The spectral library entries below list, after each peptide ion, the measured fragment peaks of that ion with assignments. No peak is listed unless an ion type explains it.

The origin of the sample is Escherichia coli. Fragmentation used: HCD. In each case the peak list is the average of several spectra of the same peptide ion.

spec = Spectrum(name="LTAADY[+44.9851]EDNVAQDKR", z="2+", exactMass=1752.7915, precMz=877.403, peaks={
    136.076: (76.12, "Imm-Y"),
    173.092: (22.97, "int(TA)"),
    175.119: (57.23, "y1"),
    187.144: (36.99, "a2"),
    197.128: (85.94, "b2-H2O"),
    215.139: (33.01, "b2"),
    258.108: (28.30, "int(AAD)"),
    268.166: (100.00, "b3-H2O"),
    286.178: (20.46, "b3"),
    303.213: (60.11, "y2"),
    357.216: (14.49, "b4"),
    359.154: (19.85, "int(TAAD)"),
    472.241: (13.90, "b5"),
    617.338: (42.68, "y5"),
    716.403: (17.85, "y6"),
    830.448: (31.64, "y7"),
    945.473: (20.62, "y8"),
    1038.412: (20.01, "b9"),
    1074.522: (18.93, "y9"),
    1265.545: (12.71, "y10-NH3"),
    1379.578: (26.61, "y11-H2O"),
    1397.610: (14.51, "y11"),
    1450.638: (14.72, "y12-H2O")
})
Confidence: 0.99

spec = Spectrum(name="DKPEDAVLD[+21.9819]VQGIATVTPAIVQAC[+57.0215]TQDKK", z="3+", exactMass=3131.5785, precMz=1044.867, peaks={
    129.103: (100.00, "y1-H2O"),
    147.113: (12.23, "y1"),
    169.098: (15.22, "int(PA)"),
    199.108: (12.26, "int(TP)"),
    200.104: (13.20, "int(QA)"),
    226.119: (68.65, "b2-H2O"),
    227.102: (21.67, "b2-NH3"),
    228.134: (8.26, "int(VQ)"),
    244.129: (22.63, "b2"),
    270.145: (7.42, "int(TPA)"),
    275.208: (39.16, "y2"),
    282.182: (13.93, "int(PAI)"),
    342.130: (36.40, "int(PED)"),
    390.235: (8.07, "y3"),
    413.166: (34.55, "int(PEDA)"),
    512.235: (24.69, "int(PEDAV)"),
    585.252: (12.10, "b5"),
    679.863: (17.93, "y12^2+"),
    680.358: (19.41, "y12^2+ isotope"),
    755.357: (12.39, "b7"),
    778.885: (7.73, "b15-H2O^2+"),
    779.379: (25.63, "y6"),
    850.420: (26.66, "y7"),
    851.412: (11.77, "b8-NH3"),
    868.437: (8.78, "b8"),
    887.943: (8.15, "b17^2+"),
    961.449: (10.58, "y8-NH3"),
    963.825: (10.33, "y27^3+"),
    978.467: (21.75, "y8"),
    1077.538: (30.44, "y9"),
    1133.586: (13.73, "b22-NH3^2+"),
    1189.635: (14.73, "y22^2+"),
    1261.650: (9.10, "y11"),
    1274.664: (11.21, "y24^2+"),
    1445.229: (14.33, "y27^2+"),
    1445.725: (41.99, "y27^2+ isotope"),
    1459.770: (20.64, "y13")
})
Confidence: 0.99

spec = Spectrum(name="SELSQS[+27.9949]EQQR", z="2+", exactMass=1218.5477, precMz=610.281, peaks={
    86.097: (46.85, "Imm-L/I"),
    102.055: (5.55, "Imm-E"),
    175.119: (12.88, "y1"),
    189.087: (62.26, "a2"),
    201.123: (9.59, "int(LS)"),
    217.082: (100.00, "b2"),
    330.165: (8.43, "b3"),
    431.236: (6.96, "y3"),
    560.278: (5.14, "y4"),
    675.305: (26.20, "y5"),
    803.362: (24.23, "y6"),
    890.396: (64.94, "y7"),
    1003.479: (15.93, "y8")
})
Confidence: 0.99